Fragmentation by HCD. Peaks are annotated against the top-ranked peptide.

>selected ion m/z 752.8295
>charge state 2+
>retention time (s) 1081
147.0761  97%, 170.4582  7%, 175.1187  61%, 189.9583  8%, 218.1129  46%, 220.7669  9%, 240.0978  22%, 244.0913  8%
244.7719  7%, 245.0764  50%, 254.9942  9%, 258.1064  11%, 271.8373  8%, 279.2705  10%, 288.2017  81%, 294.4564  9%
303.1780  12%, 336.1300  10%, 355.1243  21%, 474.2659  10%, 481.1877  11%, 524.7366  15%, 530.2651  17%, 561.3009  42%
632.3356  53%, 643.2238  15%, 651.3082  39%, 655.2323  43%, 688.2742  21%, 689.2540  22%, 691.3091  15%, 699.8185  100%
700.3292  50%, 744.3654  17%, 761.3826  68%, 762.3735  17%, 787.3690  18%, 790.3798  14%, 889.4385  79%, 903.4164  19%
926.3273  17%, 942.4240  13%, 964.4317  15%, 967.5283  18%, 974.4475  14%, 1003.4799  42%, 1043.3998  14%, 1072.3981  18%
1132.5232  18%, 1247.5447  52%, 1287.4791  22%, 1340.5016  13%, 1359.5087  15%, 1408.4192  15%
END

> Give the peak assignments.
288.2017 -> y2; 889.4385 -> y9; 761.3826 -> y7; 175.1187 -> y1; 632.3356 -> y6; 1247.5447 -> y12; 245.0764 -> internal DE; 655.2323 -> b6-H2O; 561.3009 -> y5; 1003.4799 -> y10; 240.0978 -> b2-H2O; 355.1243 -> b3-H2O; 1132.5232 -> y11; 258.1064 -> b2; 474.2659 -> y4; 244.0913 -> internal QD

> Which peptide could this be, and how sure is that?
EQDENGAEASADLR
Estimated probability: 99%
Competing matches: n/a

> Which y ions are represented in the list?
y1, y2, y4, y5, y6, y7, y9, y10, y11 and y12.

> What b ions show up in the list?
b2.

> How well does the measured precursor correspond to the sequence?
We calculate m/z 752.8291, so the error is +0.5 ppm.

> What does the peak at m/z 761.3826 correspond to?
What appears at m/z 761.3826 is y7, namely the last 7 residues (EASADLR), charge 1+.